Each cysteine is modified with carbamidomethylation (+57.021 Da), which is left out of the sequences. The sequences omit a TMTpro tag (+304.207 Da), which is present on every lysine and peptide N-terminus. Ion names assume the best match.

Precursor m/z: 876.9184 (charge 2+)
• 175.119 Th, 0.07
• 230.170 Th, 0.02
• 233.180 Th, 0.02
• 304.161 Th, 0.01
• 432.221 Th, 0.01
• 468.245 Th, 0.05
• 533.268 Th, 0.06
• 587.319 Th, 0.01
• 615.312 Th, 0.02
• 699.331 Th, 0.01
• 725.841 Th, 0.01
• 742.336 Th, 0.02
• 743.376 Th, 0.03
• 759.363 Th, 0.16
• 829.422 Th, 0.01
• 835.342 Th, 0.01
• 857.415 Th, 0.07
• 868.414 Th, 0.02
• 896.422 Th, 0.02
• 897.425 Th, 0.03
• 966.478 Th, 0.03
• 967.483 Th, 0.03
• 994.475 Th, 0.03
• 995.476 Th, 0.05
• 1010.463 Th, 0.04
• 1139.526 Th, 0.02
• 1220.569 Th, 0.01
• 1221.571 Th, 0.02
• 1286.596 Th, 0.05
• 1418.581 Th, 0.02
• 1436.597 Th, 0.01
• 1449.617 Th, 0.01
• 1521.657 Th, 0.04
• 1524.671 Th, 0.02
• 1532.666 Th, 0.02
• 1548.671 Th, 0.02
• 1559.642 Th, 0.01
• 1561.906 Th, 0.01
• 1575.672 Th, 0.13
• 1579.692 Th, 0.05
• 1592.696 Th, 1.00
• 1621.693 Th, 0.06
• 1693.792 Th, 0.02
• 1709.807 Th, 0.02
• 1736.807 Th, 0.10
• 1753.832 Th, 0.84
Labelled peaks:
- y1, 175.12
- y2, 304.16
- y3, 432.22
- y4, 533.27
- y6, 759.36
- y7, 896.42
- y8, 1010.46
- b1, 468.25
- b2, 615.31
- b3, 743.38
- b4, 857.42
- b5, 994.48
- b7, 1220.57
- y6-17, 742.34
- a2, 587.32
- a4, 829.42
- a5, 966.48
- p-17(2+), 868.41
- a5 13C, 967.48
ID: M[Dioxidation]FQNHPETQER
Reliability: 90%
Could also be: none
Modifications: dioxidation on M1
Formula: C67[13C]7H114N20[15N]2O25S
Monoisotopic mass: 1751.8222 Da
Precursor mass error: +0.0 ppm
Bonds covered: 9 of 10
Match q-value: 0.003
Organism: Python bivittatus
Residues the ladder does not order: P6-E7

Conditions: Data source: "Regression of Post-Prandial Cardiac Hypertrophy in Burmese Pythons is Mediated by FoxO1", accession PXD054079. Source species: Python bivittatus. Enzyme: trypsin. The measurements were made on Q Exactive HF-X. The peak lists were processed by MaxQuant, which moves fragments of known charge to their 1+ m/z.